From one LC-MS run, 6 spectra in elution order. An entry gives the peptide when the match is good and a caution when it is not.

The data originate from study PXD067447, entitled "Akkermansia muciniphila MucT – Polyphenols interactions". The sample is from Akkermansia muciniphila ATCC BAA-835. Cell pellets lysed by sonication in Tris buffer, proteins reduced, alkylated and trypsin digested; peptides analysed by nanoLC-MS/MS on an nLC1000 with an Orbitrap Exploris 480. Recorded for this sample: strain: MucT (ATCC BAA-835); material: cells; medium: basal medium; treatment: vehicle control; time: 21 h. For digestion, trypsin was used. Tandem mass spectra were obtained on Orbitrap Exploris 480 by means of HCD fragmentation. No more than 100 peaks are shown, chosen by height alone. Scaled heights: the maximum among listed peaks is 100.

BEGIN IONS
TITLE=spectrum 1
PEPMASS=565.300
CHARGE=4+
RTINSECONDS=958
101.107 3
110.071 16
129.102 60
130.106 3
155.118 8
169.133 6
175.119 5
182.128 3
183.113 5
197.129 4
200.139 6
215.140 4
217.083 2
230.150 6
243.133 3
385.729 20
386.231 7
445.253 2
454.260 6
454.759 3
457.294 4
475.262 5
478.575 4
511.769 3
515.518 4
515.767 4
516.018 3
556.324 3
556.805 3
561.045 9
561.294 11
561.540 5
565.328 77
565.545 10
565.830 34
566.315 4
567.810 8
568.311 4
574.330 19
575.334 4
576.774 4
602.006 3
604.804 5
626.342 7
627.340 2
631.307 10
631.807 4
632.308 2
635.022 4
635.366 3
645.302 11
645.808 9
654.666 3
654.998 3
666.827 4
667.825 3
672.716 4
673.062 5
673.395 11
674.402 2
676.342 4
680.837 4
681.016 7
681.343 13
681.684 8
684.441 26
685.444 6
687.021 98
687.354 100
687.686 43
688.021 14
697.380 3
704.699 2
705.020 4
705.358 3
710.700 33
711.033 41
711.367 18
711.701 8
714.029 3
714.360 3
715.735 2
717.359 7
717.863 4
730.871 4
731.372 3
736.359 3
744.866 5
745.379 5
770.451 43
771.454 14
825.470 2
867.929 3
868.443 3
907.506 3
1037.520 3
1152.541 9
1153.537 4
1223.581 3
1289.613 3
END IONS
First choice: KAPARPGFPQGEDHPVVNVSR
Confidence in the match: high, 99%
What each peak is:
101.107 a1
110.071 imm. H
169.133 internal PV-CO
175.119 y1
182.128 b2-H2O
183.113 b2-NH3
197.129 internal PV
200.139 b2
385.729 y7++
386.231 y7++ 13C
445.253 y8-H2O++
454.260 y8++
454.759 y8++ 13C
475.262 y4
478.575 y13+++
511.769 y9++
515.518 y19++++
515.767 y19++++ 13C
516.018 y19++++ 13C2
556.324 y5-H2O
561.045 parent-NH3++++
561.294 parent-NH3++++ 13C
561.540 parent-NH3++++ 13C2
574.330 y5
575.334 y5 13C
604.804 y11++
626.342 internal PARPGF
627.340 internal PARPGF 13C
654.666 y18+++
654.998 y18+++ 13C
673.395 y6
674.402 y6 13C
676.342 b13++
687.021 y19+++
687.354 y19+++ 13C
687.686 y19+++ 13C2
688.021 y19+++ 13C3
710.700 y20+++
711.033 y20+++ 13C
711.367 y20+++ 13C2
711.701 y20+++ 13C3
717.359 y13++
717.863 y13++ 13C
736.359 b14-NH3++
744.866 b14++
770.451 y7
771.454 y7 13C
825.470 b8
867.929 y16++
907.506 y8

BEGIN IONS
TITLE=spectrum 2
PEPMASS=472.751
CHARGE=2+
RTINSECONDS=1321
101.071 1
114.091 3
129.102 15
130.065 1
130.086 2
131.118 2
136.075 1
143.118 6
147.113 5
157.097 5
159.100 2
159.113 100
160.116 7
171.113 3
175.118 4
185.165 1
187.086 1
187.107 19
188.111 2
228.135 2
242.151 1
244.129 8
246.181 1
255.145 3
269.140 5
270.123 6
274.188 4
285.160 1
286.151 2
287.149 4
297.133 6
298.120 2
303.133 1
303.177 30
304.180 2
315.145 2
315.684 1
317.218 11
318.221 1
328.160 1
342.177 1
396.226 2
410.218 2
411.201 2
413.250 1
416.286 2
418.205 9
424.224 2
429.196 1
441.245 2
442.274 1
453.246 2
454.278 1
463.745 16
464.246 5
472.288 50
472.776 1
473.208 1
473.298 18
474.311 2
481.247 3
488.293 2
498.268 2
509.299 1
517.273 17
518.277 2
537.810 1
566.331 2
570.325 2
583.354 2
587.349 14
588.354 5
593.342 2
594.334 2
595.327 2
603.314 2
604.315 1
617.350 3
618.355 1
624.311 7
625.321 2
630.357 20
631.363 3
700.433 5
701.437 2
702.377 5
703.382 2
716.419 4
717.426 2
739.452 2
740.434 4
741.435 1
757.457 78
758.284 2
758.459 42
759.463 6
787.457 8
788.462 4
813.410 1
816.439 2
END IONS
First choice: QWIVDQR
Confidence in the match: high, 99%
What each peak is:
101.071 a1
175.118 y1
286.151 y2-NH3
287.149 a2
297.133 b2-H2O
298.120 b2-NH3
303.177 y2
304.180 y2 13C
315.145 b2
315.684 y5++
410.218 b3-H2O
411.201 b3-NH3
418.205 y3
463.745 parent-H2O++
464.246 parent-H2O++ 13C
517.273 y4
518.277 y4 13C
624.311 b5-H2O
630.357 y5
631.363 y5 13C
816.439 y6
Likely interfering peptide: SVGLNGVGIK (2+, m/z 472.28): y1 147.113, b2 187.107, b3 244.129, y3 317.218, y4 416.286, y6 587.349, y7 700.433, y8 757.457

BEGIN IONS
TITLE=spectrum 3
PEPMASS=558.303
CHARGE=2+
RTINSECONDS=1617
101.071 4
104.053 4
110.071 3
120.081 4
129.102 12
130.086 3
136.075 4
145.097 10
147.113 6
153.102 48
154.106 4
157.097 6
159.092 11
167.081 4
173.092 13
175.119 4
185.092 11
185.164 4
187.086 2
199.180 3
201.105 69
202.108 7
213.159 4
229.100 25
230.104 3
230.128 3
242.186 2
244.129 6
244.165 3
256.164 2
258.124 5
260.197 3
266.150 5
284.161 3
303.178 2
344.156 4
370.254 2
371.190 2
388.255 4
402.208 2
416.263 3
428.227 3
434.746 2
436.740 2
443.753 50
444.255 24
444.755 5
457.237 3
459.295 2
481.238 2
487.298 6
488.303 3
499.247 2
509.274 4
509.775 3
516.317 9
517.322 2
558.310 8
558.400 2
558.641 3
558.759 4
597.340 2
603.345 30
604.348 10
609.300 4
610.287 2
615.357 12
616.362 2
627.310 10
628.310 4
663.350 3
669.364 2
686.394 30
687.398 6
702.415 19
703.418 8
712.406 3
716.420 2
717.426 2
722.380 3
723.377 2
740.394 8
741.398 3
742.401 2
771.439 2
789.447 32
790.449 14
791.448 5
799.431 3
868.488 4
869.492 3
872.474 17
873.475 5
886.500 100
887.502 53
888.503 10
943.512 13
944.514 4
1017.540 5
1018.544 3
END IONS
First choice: TAAWAQALQR
Confidence in the match: high, 99%
What each peak is:
101.071 imm. Q
145.097 a2
159.092 imm. W
173.092 b2
175.119 y1
244.129 b3
303.178 y2
416.263 y3
428.227 y7-NH3++
436.740 y7++
487.298 y4
488.303 y4 13C
615.357 y5
616.362 y5 13C
669.364 y6-NH3
686.394 y6
687.398 y6 13C
872.474 y7
873.475 y7 13C
943.512 y8
944.514 y8 13C

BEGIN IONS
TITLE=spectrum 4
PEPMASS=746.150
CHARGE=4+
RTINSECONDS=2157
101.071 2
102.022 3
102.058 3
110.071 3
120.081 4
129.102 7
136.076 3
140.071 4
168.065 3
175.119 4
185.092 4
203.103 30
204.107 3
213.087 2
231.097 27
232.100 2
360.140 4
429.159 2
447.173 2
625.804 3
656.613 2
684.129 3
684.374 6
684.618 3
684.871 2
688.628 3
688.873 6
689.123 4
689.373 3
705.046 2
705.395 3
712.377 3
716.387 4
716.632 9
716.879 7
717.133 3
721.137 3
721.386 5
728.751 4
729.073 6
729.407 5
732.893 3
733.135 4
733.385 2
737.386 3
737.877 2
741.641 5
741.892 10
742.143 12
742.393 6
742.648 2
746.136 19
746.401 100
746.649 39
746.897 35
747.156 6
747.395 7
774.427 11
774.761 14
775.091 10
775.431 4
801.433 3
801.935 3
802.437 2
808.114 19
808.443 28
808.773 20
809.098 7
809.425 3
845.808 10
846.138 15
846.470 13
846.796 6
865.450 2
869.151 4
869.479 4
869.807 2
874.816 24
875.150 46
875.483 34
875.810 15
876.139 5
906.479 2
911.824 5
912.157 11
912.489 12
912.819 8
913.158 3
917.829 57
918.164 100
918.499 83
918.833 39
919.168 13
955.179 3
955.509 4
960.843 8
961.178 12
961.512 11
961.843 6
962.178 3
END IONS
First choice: TEESLTHAIERIPQLRKEFWENVR
Confidence in the match: fairly high, 90%
What each peak is:
101.071 imm. Q
110.071 imm. H
120.081 imm. F
175.119 y1
203.103 a2
204.107 a2 13C
213.087 b2-H2O
231.097 b2
232.100 b2 13C
360.140 b3
429.159 b4-H2O
447.173 b4
625.804 b11-NH3++
688.628 y22++++
688.873 y10++
689.373 y10++ 13C
741.641 parent-H2O++++
741.892 parent-NH3++++
742.143 parent-NH3++++ 13C
742.393 parent-NH3++++ 13C2
742.648 parent-NH3++++ 13C3
774.427 y18+++
774.761 y18+++ 13C
775.091 y18+++ 13C2
775.431 y18+++ 13C3
801.433 y12++
801.935 y12++ 13C
802.437 y12++ 13C2
808.114 y19+++
808.443 y19+++ 13C
808.773 y19+++ 13C2
845.808 y20+++
846.138 y20+++ 13C
846.470 y20+++ 13C2
865.450 b21+++
874.816 y21+++
875.150 y21+++ 13C
875.483 y21+++ 13C2
875.810 y21+++ 13C3
917.829 y22+++
918.164 y22+++ 13C
918.499 y22+++ 13C2
918.833 y22+++ 13C3
960.843 y23+++
961.178 y23+++ 13C
961.512 y23+++ 13C2
961.843 y23+++ 13C3

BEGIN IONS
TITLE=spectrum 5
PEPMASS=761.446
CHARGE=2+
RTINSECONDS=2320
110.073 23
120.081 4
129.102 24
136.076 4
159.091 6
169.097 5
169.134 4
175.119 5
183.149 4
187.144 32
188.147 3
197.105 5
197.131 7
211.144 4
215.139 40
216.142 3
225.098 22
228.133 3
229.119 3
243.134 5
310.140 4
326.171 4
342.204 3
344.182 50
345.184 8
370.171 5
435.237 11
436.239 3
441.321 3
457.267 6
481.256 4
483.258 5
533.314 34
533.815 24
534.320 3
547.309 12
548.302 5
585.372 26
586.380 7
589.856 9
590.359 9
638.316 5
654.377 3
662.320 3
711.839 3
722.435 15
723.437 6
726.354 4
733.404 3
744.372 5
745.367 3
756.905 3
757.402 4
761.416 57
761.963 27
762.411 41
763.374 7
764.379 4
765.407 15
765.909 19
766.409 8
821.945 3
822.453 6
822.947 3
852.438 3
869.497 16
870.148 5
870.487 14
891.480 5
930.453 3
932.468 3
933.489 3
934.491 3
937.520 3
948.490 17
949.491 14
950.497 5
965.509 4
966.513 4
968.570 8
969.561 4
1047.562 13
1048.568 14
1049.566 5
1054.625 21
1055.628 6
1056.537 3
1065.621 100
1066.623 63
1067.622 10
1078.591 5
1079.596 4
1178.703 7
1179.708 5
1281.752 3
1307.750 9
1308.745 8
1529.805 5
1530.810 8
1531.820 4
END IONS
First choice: TLELPVFHPLLSR
Confidence in the match: high, 99%
What each peak is:
110.073 imm. H
120.081 imm. F
175.119 y1
183.149 internal LP-CO
187.144 a2
188.147 a2 13C
197.131 b2-H2O
211.144 internal LP
215.139 b2
216.142 b2 13C
243.134 internal LE
326.171 b3-H2O
344.182 b3
345.184 b3 13C
457.267 b4
481.256 internal PVFH
533.314 y9++
533.815 y9++ 13C
534.320 y9++ 13C2
585.372 y5
586.380 y5 13C
589.856 y10++
590.359 y10++ 13C
654.377 y11++
722.435 y6
723.437 y6 13C
869.497 y7
937.520 b8
968.570 y8
1065.621 y9
1066.623 y9 13C
1067.622 y9 13C2
1178.703 y10
1179.708 y10 13C
1307.750 y11
1308.745 y11 13C
Likely interfering peptide: HSPLPPDWKDLIIPASNIVGKTDQFPR (4+, m/z 761.16): b2 225.098, b4 435.237, b7 744.372, y6 763.374, b8 930.453, y8 948.490, y9 1047.562, y14 1529.805

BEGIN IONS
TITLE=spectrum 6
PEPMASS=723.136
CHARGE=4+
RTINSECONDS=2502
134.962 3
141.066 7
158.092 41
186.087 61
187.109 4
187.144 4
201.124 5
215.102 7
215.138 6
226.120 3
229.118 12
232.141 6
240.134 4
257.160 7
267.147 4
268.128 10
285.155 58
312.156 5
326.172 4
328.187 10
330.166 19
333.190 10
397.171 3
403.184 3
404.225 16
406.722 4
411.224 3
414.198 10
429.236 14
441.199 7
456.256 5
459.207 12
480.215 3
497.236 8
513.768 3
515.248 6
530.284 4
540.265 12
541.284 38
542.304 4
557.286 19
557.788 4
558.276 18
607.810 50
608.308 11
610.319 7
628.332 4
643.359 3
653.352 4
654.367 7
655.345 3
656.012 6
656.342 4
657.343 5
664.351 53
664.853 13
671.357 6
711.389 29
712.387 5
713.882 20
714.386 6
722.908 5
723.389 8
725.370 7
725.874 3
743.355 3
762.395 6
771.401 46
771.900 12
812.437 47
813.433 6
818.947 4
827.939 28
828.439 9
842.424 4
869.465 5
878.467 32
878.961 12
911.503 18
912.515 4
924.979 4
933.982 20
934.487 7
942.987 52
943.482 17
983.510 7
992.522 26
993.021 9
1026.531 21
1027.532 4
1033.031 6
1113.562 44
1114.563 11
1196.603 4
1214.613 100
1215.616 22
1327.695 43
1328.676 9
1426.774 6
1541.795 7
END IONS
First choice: VRGGVLHQGSIQNCLLPSGWDELLAAR
Confidence in the match: low, 60%
Other contenders: anything else (low, 40%)
What each peak is:
158.092 y1-NH3
607.810 y11++
608.308 y11++ 13C
655.345 y12-H2O++
664.351 y12++
664.853 y12++ 13C
725.370 b14++
725.874 b14++ 13C
878.467 b17-NH3++
878.961 b17-NH3++ 13C
1196.603 y11-H2O
1214.613 y11
1215.616 y11 13C
1327.695 y12
Likely interfering peptide: NAVETLDVITSDVTGIHATGR (3+, m/z 723.71): b2 186.087, y2 232.141, b3 285.155, y3 333.190, y4 404.225, b4 414.198, b5 515.248, y5 541.284, b6 628.332, y6 654.367, y7 711.389, b7 743.355, y8 812.437, b8 842.424, y9 911.503, y10 1026.531, y11 1113.562, y15 1541.795